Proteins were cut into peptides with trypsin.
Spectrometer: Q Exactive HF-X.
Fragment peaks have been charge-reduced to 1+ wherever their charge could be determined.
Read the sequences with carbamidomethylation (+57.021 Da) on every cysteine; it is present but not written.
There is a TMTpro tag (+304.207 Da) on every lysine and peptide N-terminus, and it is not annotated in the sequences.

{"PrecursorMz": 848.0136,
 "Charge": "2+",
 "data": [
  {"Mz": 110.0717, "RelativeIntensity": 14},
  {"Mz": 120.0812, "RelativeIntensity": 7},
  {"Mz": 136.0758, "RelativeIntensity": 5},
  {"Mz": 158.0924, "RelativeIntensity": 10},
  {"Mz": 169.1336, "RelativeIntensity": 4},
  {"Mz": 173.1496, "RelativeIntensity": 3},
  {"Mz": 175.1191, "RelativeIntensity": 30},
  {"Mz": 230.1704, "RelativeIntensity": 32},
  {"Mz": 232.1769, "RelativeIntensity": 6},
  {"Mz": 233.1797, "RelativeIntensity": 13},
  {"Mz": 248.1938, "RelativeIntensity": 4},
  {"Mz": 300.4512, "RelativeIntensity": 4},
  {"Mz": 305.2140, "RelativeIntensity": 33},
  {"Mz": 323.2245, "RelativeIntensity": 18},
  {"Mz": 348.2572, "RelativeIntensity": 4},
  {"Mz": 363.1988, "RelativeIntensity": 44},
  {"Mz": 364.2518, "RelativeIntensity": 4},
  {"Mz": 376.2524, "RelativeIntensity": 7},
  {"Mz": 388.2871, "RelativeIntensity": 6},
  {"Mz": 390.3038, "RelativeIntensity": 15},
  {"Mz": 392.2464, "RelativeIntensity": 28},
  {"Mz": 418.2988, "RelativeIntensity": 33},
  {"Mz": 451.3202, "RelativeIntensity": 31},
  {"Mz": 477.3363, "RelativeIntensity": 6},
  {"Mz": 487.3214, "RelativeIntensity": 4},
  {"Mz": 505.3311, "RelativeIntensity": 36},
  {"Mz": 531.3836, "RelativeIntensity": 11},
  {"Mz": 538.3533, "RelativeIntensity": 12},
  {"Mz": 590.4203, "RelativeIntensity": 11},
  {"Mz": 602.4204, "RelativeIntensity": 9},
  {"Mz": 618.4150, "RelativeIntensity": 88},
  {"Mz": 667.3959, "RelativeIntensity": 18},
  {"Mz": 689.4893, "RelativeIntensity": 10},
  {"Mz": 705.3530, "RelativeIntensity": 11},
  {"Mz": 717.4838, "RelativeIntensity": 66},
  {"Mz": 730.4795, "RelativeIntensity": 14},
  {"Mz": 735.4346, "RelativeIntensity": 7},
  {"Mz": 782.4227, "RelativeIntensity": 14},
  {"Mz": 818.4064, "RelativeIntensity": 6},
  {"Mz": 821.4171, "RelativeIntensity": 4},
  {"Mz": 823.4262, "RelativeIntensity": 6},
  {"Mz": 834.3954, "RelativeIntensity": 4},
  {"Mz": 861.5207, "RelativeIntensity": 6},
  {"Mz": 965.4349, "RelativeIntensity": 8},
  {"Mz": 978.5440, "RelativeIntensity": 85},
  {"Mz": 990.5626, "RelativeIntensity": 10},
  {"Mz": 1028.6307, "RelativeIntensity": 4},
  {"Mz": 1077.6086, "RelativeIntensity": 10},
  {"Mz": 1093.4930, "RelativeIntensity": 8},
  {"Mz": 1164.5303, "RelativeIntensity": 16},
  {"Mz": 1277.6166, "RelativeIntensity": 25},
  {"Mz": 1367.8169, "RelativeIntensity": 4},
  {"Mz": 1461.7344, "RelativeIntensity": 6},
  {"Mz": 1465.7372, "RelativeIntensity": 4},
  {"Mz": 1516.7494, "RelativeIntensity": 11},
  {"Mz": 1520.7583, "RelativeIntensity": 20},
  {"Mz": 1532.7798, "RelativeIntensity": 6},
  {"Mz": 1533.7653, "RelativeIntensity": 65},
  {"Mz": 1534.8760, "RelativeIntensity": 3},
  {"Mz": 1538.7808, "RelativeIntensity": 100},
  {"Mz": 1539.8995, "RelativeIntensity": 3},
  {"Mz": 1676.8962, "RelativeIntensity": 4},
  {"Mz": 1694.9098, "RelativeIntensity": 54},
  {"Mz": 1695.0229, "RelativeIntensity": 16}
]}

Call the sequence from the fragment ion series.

Neutral mass 1694.013 Da (precursor m/z 848.0136, 2+).

y series, reading in from the C-terminus, initial value water plus a proton (19.018):
y1 451.3202: +432.3024 = K(+304.21)
y2 538.3533: +87.0331 = S
y3 667.3959: +129.0426 = E
y4 782.4227: +115.0268 = D
y6 978.5440: +196.1213 = tentatively P + V, order unknown
y7 1077.6086: +99.0646 = V
The last y ion falls 617.41 short of MH+, which corresponds to a gap (residues unknown)

b series (read from the N-terminus; start 1.007, a proton):
b1 392.2464: +391.2391 = S with the terminal +304.21
b2 505.3311: +113.0847 = L/I
b3 618.4150: +113.0839 = L/I
b4 717.4838: +99.0688 = V
b? 1028.6307: +311.1469 = a gap (residues unknown)
Delta mass, final b ion to full peptide (MH+ minus water): 648.38 = a gap (residues unknown)

What the steps support is SLLV<gap 196.1213>DESK; they leave the rest open. Mass does not tell L from I, so L stands for either.

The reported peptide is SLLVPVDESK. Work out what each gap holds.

PV weighs 196.121, for the gap of 196.1213.
Its calculated mass is 1694.011 Da, and the precursor gives 1694.013.

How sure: 0.99
Fragment assignments:
ion	m/z
whole tag	305.2140
a1	364.2518
b1	392.2464
y1	451.3202
a2	477.3363
b2-H2O	487.3214
b2	505.3311
y2	538.3533
a3	590.4203
b3	618.4150
y3	667.3959
a4	689.4893
b4	717.4838
y4	782.4227
y6	978.5440
b7	1028.6307
y7	1077.6086
p	1695.0229